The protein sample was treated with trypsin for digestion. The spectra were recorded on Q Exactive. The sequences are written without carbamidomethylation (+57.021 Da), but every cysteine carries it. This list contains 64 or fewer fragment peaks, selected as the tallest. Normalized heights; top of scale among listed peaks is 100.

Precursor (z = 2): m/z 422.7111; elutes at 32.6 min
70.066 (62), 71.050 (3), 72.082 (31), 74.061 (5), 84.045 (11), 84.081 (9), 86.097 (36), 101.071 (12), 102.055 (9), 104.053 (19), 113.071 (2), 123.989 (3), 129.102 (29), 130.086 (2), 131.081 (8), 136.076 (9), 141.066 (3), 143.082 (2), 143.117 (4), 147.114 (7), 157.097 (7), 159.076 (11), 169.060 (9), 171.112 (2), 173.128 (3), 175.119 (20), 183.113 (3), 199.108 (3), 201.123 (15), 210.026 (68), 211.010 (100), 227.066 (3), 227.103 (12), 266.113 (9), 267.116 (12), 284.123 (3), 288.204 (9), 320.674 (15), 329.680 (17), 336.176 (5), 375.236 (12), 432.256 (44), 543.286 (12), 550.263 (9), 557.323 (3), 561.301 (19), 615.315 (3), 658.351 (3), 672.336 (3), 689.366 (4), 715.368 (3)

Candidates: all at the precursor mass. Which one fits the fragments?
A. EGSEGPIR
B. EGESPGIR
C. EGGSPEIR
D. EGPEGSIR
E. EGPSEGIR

EGPEGSIR, choice D. b and y ions matched to peaks: 5 for A, 5 for B, 5 for C, 9 for D and 7 for E.

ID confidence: confident
Labelled peaks:
| m/z | ion |
|---|---|
| 70.066 | imm P |
| 432.256 | y4 |
| 86.097 | imm L/I |
| 175.119 | y1 |
| 561.301 | y5 |
| 329.680 | y6++ |
| 320.674 | y6-H2O++ |
| 201.123 | internal SI |
| 375.236 | y3 |
| 227.103 | internal PE |
| 543.286 | y5-H2O |
| 159.076 | a2 |
| 84.045 | imm E-H2O |
| 102.055 | a1 |
| 288.204 | y2 |
| 266.113 | b3-H2O |
| 169.060 | b2-H2O |
| 658.351 | y6 |
| 715.368 | y7 |
| 199.108 | internal PE-CO |
| 183.113 | internal SI-H2O |
| 284.123 | b3 |
| 173.128 | internal SI-CO |